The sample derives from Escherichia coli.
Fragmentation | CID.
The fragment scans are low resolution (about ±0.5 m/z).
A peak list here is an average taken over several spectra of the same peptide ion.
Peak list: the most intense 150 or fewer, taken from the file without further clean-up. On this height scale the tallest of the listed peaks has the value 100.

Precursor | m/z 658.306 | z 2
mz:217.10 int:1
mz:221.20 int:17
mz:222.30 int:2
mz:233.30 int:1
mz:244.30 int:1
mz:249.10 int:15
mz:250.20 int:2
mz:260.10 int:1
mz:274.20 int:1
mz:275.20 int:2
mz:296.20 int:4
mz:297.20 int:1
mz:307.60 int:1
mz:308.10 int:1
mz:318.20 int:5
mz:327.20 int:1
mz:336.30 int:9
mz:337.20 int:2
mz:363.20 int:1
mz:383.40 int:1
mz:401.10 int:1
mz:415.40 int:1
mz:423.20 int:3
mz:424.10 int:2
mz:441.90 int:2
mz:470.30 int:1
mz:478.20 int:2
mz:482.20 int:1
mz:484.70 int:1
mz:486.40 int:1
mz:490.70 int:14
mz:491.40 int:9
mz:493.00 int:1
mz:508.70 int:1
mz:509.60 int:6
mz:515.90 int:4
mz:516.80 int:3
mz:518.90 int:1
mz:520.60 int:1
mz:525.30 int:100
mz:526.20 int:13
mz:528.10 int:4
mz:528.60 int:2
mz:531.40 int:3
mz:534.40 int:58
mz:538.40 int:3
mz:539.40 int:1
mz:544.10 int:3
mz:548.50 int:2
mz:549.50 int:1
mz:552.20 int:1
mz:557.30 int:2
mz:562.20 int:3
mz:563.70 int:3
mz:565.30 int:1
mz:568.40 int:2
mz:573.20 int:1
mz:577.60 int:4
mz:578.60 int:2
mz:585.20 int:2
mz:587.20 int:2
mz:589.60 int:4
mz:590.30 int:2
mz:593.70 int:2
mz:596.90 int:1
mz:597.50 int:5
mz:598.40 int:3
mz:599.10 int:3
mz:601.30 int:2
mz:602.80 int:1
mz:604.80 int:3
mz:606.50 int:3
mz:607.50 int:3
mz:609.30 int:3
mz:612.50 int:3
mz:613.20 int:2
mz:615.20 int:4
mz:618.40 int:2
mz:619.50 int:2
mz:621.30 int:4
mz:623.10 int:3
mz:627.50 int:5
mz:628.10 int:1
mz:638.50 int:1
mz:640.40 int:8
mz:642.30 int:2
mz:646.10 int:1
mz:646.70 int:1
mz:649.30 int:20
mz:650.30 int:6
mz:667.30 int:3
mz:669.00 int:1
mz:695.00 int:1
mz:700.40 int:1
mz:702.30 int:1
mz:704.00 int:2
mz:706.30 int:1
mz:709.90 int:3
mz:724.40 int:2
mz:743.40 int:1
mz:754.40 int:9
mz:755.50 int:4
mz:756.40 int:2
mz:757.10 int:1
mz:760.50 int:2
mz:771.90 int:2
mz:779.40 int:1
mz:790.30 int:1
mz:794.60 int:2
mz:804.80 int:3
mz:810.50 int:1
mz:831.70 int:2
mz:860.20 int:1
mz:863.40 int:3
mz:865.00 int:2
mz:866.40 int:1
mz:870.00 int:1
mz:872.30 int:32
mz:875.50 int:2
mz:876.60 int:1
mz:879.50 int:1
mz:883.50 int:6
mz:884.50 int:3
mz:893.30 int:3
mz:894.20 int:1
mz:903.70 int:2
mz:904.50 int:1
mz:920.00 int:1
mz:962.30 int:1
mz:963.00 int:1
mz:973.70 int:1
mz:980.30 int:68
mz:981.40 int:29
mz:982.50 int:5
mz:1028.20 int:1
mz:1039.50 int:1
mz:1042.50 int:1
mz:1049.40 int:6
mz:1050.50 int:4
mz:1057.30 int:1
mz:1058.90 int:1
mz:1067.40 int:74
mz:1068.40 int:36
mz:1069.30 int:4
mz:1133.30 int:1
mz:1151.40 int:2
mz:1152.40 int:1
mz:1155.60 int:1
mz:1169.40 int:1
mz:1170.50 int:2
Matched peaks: 221.20 (a2), 249.10 (b2), 318.20 (b3-H2O), 336.30 (b3), 423.20 (y3), 490.70 (y8 2+), 525.30 (y9-H2O 2+), 534.40 (y9 2+), 538.40 (y4), 539.40 (y4 isotope), 562.20 (b5), 667.30 (y5), 754.40 (y6), 755.50 (y6 isotope), 883.50 (y7), 884.50 (y7 isotope), 893.30 (b8), 894.20 (b8 isotope), 980.30 (y8), 981.40 (y8 isotope), 1049.40 (y9-H2O), 1067.40 (y9), 1068.40 (y9 isotope), 1151.40 (b10-H2O), 1152.40 (b10-H2O isotope)
Best hit: TFSPESEDYLK
Match probability: 0.99
PTMs: none
Chemical formula: C59H86N12O22
Theoretical neutral mass: 1314.5980 Da
Matched intensity: 61%
Backbone bonds with an ion: 7 of 10